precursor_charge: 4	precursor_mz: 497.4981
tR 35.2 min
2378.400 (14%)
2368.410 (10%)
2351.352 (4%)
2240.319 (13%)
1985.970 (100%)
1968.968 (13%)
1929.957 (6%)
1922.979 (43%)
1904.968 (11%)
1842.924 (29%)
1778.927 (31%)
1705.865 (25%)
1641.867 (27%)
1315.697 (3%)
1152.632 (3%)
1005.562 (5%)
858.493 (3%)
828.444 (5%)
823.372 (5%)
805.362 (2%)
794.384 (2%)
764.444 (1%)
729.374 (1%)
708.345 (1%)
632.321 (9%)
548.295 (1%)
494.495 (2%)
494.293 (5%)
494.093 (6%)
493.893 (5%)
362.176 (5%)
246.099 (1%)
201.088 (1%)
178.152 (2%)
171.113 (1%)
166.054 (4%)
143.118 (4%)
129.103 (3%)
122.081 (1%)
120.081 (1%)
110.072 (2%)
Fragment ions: y15-CH4SO at 1778.927; y15 at 1842.924; y14-CH4SO at 1641.867; y14 at 1705.865; y16 at 1929.957; y9 at 1005.562; y10 at 1152.632; y8 at 858.493; y11 at 1315.697; H immonium at 110.072; F immonium at 120.081
Rank 1: GSHSM(+15.99)RYFFTSVSRPGR-(-0.98)
Est. probability: 90%
Calculated mass: 1985.9642 Da
Precursor error: -0.5 ppm
Intensity explained: 33%
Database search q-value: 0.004
Protein: HLA class I histocompatibility antigen, A alpha chain (HLA-A, P04439)

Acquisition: Species sampled: Homo sapiens. Experimental condition: strain: HCT116; material: colon cancer cells. Peptides analyzed as is, no protease digest. Measurements were performed with Orbitrap Fusion Lumos as the instrument.